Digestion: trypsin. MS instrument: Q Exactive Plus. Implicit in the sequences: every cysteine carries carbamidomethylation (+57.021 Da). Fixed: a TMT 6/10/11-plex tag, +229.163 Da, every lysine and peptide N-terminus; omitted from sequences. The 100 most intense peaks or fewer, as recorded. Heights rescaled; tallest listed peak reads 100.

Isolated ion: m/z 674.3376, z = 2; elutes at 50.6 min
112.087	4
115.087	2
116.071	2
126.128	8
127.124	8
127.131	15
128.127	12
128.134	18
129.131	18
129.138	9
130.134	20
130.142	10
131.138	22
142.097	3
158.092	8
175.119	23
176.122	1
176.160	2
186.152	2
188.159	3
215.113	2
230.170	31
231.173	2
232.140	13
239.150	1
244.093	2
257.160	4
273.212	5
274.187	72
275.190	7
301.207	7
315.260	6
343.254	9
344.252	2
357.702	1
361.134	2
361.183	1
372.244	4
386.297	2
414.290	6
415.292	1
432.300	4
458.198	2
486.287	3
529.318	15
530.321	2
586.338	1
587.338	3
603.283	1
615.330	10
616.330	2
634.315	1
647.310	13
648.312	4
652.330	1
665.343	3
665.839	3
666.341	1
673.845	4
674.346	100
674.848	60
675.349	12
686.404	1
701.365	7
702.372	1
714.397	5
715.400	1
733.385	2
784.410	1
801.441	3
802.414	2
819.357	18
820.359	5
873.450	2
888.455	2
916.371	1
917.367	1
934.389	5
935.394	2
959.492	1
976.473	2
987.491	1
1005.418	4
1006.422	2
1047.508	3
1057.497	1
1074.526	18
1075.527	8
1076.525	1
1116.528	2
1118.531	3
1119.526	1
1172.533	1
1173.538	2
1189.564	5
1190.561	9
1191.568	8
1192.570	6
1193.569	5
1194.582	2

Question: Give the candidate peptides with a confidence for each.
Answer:
#1 LAN[+0.9840]GDTANEGR (confidence 0.99)

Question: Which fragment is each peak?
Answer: 175.119 [y1] | 232.140 [y2] | 361.183 [y3] | 647.310 [y6] | 819.357 [y8] | 934.389 [y9] | 1005.418 [y10] | 343.254 [b1] | 414.290 [b2] | 529.318 [b3] | 586.338 [b4] | 701.365 [b5] | 802.414 [b6] | 873.450 [b7] | 987.491 [b8] | 1116.528 [b9] | 158.092 [y1-NH3] | 215.113 [y2-NH3] | 458.198 [y4-NH3] | 916.371 [y9-H2O] | 784.410 [b6-H2O] | 315.260 [a1] | 386.297 [a2] | 959.492 [a8] | 244.093 [internal AN[+0.9840]G] | 112.087 [immonium R-NH3] | 230.170 [cleaved tag] | 126.128 [reporter] | 127.124 [reporter] | 127.131 [reporter] | 128.127 [reporter] | 128.134 [reporter] | 129.131 [reporter] | 129.138 [reporter] | 130.134 [reporter] | 130.142 [reporter] | 131.138 [reporter] | 176.122 [y1 M+1] | 231.173 [cleaved tag M+1] | 415.292 [b2 M+1] | 530.321 [b3 M+1] | 648.312 [y6 M+1] | 702.372 [b5 M+1] | 820.359 [y8 M+1] | 935.394 [y9 M+1] | 1006.422 [y10 M+1]

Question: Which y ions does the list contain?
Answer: y1, y2, y3, y6, y8, y9 and y10.

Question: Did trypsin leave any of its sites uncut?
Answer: No site was missed.